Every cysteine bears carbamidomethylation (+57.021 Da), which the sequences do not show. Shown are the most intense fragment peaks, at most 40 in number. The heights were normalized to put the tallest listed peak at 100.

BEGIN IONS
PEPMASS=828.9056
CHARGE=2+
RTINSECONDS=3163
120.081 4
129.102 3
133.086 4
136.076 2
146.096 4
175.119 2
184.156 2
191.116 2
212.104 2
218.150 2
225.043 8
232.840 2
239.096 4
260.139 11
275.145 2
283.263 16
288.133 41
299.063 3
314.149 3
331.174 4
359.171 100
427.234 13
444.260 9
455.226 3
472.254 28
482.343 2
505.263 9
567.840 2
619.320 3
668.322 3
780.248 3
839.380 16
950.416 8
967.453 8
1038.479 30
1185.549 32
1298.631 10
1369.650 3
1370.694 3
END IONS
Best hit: (+26.02)-FNALFAQGNYSEAAK (0.85)
PTMs: an acetaldehyde adduct on the N-terminus
Precursor error: +1.4 ppm
Matched intensity: 81%
Cleavages seen: 9 of 14
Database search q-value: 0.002
Measured neutral mass: 1655.797 Da
Order taken from the database: F1-N2, G8-N9, S11-A13, A14-K15
Annotated peaks: 218.150: y2; 505.263: y5; 668.322: y6; 839.380: y8; 967.453: y9; 1038.479: y10; 1185.549: y11; 1298.631: y12; 288.133: b2; 359.171: b3; 472.254: b4; 619.320: b5; 129.102: y1-H2O; 950.416: y9-NH3; 455.226: b4-NH3; 146.096: a1; 260.139: a2; 331.174: a3; 444.260: a4; 120.081: Imm-F; 136.076: Imm-Y

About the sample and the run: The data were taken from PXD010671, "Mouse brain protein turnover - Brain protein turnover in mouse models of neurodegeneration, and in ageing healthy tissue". Species of origin: Mus musculus. Experimental condition: medium: heavy lysine (13C6-lysine) diet. The proteins were cleaved with trypsin. Instrument: Q Exactive, HCD.